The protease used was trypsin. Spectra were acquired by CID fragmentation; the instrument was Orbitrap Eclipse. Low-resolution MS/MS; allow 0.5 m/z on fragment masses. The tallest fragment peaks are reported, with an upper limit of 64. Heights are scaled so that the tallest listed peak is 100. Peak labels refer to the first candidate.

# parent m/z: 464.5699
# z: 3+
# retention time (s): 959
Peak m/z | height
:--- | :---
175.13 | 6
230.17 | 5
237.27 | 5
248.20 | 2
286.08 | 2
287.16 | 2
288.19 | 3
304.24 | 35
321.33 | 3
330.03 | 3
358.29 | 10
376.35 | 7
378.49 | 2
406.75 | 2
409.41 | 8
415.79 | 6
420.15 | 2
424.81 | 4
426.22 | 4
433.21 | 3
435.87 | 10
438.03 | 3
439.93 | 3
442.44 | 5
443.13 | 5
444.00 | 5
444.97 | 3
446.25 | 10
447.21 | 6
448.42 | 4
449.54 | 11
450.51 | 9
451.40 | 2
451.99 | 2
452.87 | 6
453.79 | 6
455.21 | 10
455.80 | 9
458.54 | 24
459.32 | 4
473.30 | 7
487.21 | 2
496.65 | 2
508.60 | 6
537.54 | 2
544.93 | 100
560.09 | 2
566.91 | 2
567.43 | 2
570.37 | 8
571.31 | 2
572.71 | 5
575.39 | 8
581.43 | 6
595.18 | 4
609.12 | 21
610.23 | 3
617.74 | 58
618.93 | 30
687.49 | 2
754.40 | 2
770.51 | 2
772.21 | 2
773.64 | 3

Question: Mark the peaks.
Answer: 175.13: y1 +R, 304.24: y2 +E, 446.25: b2 +[TMT6plex]-SE, 544.93: b7²⁺, 609.12: b8²⁺ +E, 287.16: y2-NH3, 575.39: y4 or b3, 458.54: precursor-H2O³⁺

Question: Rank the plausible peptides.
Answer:
#1 [TMT6plex]-SEELERDER - 0.98

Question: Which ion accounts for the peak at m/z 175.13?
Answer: The ion observed at m/z 175.13 is y1. It represents the last residue (R), charge 1+.

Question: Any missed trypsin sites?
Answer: Yes: after R6 (1 in all).

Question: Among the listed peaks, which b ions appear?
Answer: b2, b7 and b8.